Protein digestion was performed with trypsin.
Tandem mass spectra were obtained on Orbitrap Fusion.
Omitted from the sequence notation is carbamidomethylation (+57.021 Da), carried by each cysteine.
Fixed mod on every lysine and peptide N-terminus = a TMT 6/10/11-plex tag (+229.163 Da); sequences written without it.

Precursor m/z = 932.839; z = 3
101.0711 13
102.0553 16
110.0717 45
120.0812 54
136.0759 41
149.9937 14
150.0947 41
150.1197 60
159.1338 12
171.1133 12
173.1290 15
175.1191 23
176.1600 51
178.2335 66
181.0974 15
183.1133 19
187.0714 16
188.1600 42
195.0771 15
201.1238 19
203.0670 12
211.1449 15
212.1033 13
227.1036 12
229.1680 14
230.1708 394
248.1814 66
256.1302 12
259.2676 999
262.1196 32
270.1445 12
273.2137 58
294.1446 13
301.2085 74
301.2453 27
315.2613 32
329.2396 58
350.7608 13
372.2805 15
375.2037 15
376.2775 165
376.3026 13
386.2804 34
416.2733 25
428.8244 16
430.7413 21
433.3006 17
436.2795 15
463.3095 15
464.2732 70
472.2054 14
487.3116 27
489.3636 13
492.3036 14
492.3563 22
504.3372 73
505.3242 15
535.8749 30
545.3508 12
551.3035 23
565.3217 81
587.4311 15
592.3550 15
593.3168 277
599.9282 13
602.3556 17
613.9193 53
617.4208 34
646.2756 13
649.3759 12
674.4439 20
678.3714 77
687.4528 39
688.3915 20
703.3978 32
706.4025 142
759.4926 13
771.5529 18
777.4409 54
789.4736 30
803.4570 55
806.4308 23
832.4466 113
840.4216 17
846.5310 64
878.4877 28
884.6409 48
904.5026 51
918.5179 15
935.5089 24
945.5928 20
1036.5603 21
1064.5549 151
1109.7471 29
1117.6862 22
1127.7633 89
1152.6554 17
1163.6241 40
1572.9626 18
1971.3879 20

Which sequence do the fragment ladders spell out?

Precursor m/z 932.839, charge 3+, neutral mass 2795.495 Da.

y ions, from the C-terminus, starting at water plus a proton (19.018):
y1 376.2775: +357.2597 = K(+229.16)
y2 504.3372: +128.0597 = Q
y3 617.4208: +113.0836 = L/I
y5 759.4926: +142.0718 = tentatively A + A
y6 846.5310: +87.0384 = S
y7 945.5928: +99.0618 = V
y9 1117.6862: +172.0934 = a gap consistent with A + T
Subtracting the last y ion from MH+: 1678.82 = an unassigned stretch

Here is the b series, read from the N-terminus and starting from a proton (1.007):
b1 329.2396: +328.2323 = V with the terminal +229.16
b2 492.3036: +163.0640 = Y
b(n) 678.3714: +186.0678 = a gap consistent with W, or A + D, or E + G
b(n) 777.4409: +99.0695 = V
b(n) 878.4877: +101.0468 = T
b(n) 935.5089: +57.0212 = G
b(n) 1064.5549: +129.0460 = E
b(n) 1163.6241: +99.0692 = V

b 1163.6241 plus y 1117.6862 differs from the neutral mass plus two protons by 516.20 = an unassigned stretch

The steps fix VY[gap 186.0678]VTGEV[gap 516.20][gap 172.0934]VS[gap 142.0718]LQK, where a mass stands for residues that they leave open. Leu and Ile weigh the same, so both are written L.

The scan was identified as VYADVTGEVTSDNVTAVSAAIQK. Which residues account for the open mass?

The gap of 186.0678 is AD, calculated 186.064.
The gap of 516.20 is TSDNV, calculated 516.218.
The gap of 172.0934 is TA, calculated 172.085.
The gap of 142.0718 is AA, calculated 142.074.
Whole peptide: calculated 2795.496 Da, measured 2795.495.

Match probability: 99%
Peaks accounted for: imm Q at 101.0711, imm E at 102.0553, imm Y at 136.0759, whole tag at 230.1708, a1 at 301.2453, b1 at 329.2396, y1 at 376.2775, y2-NH3 at 487.3116, b2 at 492.3036, y2 at 504.3372, y3 at 617.4208, b4 at 678.3714, y5 at 759.4926, b5 at 777.4409, y6 at 846.5310, b6 at 878.4877, b7 at 935.5089, y7 at 945.5928, a8 at 1036.5603, b8 at 1064.5549, y9 at 1117.6862, b9 at 1163.6241